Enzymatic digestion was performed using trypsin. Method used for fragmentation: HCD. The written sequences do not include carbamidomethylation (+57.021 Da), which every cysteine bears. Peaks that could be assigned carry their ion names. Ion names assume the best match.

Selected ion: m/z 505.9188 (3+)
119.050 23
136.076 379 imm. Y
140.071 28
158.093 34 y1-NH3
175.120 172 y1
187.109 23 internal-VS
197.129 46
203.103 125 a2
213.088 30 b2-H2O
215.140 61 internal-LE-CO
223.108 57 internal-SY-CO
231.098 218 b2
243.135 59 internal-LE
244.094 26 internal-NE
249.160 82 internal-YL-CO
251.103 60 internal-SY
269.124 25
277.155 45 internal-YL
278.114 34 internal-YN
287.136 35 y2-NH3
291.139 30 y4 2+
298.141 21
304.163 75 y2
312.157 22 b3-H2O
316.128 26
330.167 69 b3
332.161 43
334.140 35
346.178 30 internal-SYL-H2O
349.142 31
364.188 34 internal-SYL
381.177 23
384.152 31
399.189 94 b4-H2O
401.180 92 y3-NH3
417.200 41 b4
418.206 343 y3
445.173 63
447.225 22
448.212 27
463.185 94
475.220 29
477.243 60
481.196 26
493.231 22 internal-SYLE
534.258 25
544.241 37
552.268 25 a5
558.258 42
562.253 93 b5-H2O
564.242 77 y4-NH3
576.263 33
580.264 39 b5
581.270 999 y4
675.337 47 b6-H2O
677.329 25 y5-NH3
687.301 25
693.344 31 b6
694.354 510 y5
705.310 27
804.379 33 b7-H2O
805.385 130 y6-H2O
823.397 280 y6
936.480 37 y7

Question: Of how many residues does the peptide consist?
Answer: Its length is 12 residues.

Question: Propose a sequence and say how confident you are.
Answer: TEVSYLEIYNER
Estimated probability: 0.99

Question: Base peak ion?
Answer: m/z 581.270 represents y4, namely the last 4 residues (YNER), charge 1+.

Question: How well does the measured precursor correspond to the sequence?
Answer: Calculated m/z: 505.9157; error: +6.1 ppm.

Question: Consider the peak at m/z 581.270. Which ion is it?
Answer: The signal at m/z 581.270 is annotated y4: the last 4 residues (YNER), charge 1+.